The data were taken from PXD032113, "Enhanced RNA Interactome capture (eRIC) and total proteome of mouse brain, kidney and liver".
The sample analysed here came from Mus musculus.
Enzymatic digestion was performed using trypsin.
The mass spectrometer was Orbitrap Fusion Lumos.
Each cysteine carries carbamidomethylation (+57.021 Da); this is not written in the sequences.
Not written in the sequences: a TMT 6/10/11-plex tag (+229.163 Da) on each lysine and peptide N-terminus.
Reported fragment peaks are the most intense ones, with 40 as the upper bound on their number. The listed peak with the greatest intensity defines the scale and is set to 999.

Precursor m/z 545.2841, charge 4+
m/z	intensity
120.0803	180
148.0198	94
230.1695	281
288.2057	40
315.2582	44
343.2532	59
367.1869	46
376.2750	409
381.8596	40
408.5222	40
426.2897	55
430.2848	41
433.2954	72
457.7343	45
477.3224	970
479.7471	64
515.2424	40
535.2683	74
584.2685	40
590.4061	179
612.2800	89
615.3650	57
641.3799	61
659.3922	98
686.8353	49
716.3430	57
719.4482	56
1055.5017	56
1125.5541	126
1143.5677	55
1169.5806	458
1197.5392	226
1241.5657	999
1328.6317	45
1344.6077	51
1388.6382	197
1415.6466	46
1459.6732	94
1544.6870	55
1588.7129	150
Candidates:
1. LSQTFPNADFAEITK + a calcium ion in place of two protons (+37.947 Da) (site open)	90%
Source protein: Albumin (Alb, P07724); Residues: 243-257; Organism: Mus musculus; Neutral mass: 2177.107 Da
Ion assignments:
120.0803	180	imm. F
148.0198	94	none
230.1695	281	tag ion
288.2057	40	none
315.2582	44	a1
343.2532	59	b1
367.1869	46	none
376.2750	409	y1
381.8596	40	none
408.5222	40	none
426.2897	55	none
430.2848	41	b2
433.2954	72	none
457.7343	45	none
477.3224	970	y2
479.7471	64	none
515.2424	40	none
535.2683	74	none
584.2685	40	none
590.4061	179	y3
612.2800	89	none
615.3650	57	none
641.3799	61	b4-H2O
659.3922	98	b4
686.8353	49	y10++
716.3430	57	none
719.4482	56	y4
1055.5017	56	none
1125.5541	126	none
1143.5677	55	none
1169.5806	458	none
1197.5392	226	none
1241.5657	999	b9
1328.6317	45	none
1344.6077	51	none
1388.6382	197	b10
1415.6466	46	none
1459.6732	94	b11
1544.6870	55	none
1588.7129	150	b12